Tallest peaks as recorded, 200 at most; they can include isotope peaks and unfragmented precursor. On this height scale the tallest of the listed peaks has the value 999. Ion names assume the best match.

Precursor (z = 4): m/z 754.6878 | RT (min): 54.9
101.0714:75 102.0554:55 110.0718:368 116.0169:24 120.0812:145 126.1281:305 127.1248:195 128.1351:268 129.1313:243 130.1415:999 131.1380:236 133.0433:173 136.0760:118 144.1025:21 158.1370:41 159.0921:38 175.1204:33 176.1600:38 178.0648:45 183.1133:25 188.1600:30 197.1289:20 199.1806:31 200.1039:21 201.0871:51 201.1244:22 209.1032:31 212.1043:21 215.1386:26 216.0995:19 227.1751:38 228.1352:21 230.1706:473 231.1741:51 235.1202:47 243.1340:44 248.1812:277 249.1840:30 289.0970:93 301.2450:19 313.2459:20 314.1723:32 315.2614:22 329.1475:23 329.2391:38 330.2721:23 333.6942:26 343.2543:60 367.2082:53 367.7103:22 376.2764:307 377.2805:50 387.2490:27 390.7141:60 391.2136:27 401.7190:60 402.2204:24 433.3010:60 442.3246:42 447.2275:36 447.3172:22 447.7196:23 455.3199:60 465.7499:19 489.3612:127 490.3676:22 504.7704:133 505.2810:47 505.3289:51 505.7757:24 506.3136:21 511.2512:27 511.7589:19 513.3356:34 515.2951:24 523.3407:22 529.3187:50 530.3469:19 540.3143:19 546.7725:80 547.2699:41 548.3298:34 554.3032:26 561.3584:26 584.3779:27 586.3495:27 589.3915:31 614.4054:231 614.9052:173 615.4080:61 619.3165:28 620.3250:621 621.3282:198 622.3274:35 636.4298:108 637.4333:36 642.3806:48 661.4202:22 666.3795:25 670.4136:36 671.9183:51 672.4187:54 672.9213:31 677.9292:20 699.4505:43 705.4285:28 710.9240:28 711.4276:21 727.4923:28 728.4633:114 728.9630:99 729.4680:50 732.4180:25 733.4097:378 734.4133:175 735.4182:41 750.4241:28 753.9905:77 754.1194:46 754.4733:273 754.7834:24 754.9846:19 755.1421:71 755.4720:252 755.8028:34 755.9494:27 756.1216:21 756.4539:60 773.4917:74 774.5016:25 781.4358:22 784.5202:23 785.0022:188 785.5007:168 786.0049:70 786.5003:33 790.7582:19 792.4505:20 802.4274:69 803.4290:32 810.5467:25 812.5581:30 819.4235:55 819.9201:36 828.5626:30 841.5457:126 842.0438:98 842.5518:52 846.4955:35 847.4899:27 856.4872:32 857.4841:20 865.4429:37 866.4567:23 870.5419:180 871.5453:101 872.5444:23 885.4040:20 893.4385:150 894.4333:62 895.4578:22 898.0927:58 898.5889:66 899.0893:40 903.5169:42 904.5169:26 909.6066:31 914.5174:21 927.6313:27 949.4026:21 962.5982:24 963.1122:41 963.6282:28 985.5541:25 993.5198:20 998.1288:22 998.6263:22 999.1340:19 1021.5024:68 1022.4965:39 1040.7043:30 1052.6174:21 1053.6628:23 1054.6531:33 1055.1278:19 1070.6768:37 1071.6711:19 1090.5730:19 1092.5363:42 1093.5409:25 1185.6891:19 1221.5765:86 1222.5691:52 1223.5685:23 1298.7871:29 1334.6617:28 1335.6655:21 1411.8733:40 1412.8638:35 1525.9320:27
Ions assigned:
y1 +K(tmt) 376.2764
y2 +I 489.3612
y3 +F 636.4298
y4 +H 773.4917
y4^2+ 387.2490
y5 +P 870.5419
y6^2+ +K(tmt) 614.4054
y7^2+ +D 671.9183
y8^2+ +I 728.4633
y9^2+ +I 785.0022
y10^2+ +I 841.5457
y10^3+ 561.3584
y11^2+ +L 898.0927
y12^2+ +E 962.5982
y13^2+ +A 998.1288
b4 620.3250
b5 +I 733.4097
b6 +C(cam) 893.4385
b7 +Q 1021.5024
b8 +A 1092.5363
b9 +E 1221.5765
b10 +L 1334.6617
y4-NH3 756.4539
a6 865.4429
p-NH3^4+ 750.4241
internal LI-CO 199.1806
internal QA 200.1039
internal AE 201.0871
internal EL-CO 215.1386
internal LI 227.1751
internal PH 235.1202
internal EL 243.1340
internal C(cam)Q 289.0970
internal AEL 314.1723
internal QAE 329.1475
internal K(tmt)P 455.3199
immonium Q 101.0714
immonium E 102.0554
immonium H 110.0718
immonium F 120.0812
immonium C(cam) 133.0433
cleaved tag 230.1706
tag reporter 126.1281
tag reporter 127.1248
tag reporter 128.1351
tag reporter 129.1313
tag reporter 130.1415
tag reporter 131.1380
cleaved tag isotope 231.1741
y1 isotope 377.2805
y2 isotope 490.3676
y6^2+ isotope 614.9052
y6^2+ 2nd isotope 615.4080
b4 isotope 621.3282
b4 2nd isotope 622.3274
y3 isotope 637.4333
y7^2+ isotope 672.4187
y7^2+ 2nd isotope 672.9213
y8^2+ isotope 728.9630
y8^2+ 2nd isotope 729.4680
b5 isotope 734.4133
b5 2nd isotope 735.4182
y4 isotope 774.5016
y9^2+ isotope 785.5007
y9^2+ 2nd isotope 786.0049
y9^2+ 3rd isotope 786.5003
y10^2+ isotope 842.0438
y10^2+ 2nd isotope 842.5518
y5 isotope 871.5453
y5 2nd isotope 872.5444
y11^2+ isotope 898.5889
y11^2+ 2nd isotope 899.0893
y13^2+ isotope 998.6263
y13^2+ 2nd isotope 999.1340
b8 isotope 1093.5409
b10 isotope 1335.6655
Peptide: (tmt)-FGADIC(cam)QAELIIIDK(tmt)PHFIK(tmt)
Assignment confidence: firm
Modifications: a TMT 6/10/11-plex tag on the N-terminus, carbamidomethylation on C6, a TMT 6/10/11-plex tag on K15 and a TMT 6/10/11-plex tag on K20
Matched intensity: 65%
Bond coverage: 16 of 19
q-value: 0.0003
From protein: Titin (TTN, Q8WZ42)
Species: Homo sapiens
Neutral mass: 3014.722 Da

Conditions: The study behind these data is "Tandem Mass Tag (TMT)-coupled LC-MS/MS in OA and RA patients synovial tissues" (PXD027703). Sampled organism(s): Homo sapiens. Sample details: run type: fraction series; material: synovial tissue; mixed groups: rheumatoid arthritis pools and osteoarthritis pools; extract: high pH reversed-phase peptide fraction. Protease for the digest: trypsin. Peptides were fragmented with HCD and the spectra were recorded on Q Exactive.